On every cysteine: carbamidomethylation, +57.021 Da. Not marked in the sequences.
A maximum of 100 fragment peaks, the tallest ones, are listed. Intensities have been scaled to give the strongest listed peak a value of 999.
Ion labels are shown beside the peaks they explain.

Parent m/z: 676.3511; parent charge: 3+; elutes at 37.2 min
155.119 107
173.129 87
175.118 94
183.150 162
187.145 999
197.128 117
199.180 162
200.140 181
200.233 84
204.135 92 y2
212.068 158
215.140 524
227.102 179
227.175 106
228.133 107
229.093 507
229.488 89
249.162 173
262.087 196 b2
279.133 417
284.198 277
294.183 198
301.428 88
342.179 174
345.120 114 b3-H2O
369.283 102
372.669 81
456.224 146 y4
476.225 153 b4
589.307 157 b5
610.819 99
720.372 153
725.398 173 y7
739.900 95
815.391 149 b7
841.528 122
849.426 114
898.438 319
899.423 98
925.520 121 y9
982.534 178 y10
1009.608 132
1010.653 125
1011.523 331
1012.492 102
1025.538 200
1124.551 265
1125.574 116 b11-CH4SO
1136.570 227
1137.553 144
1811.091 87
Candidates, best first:
  NM[Oxidation]TIIPEMVGSIVAVHN[Deamidated]GK | moderate, 80%

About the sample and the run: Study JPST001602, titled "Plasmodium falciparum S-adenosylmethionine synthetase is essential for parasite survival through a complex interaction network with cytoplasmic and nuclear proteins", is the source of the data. The sample: organism: Plasmodium falciparum; strain: NF54; extract: streptavidin pull-down of biotinylated proteins; method: nanoLC-MS/MS Orbitrap Exploris 480 DDA positive mode. Digestion of the proteins employed trypsin. These are HCD spectra.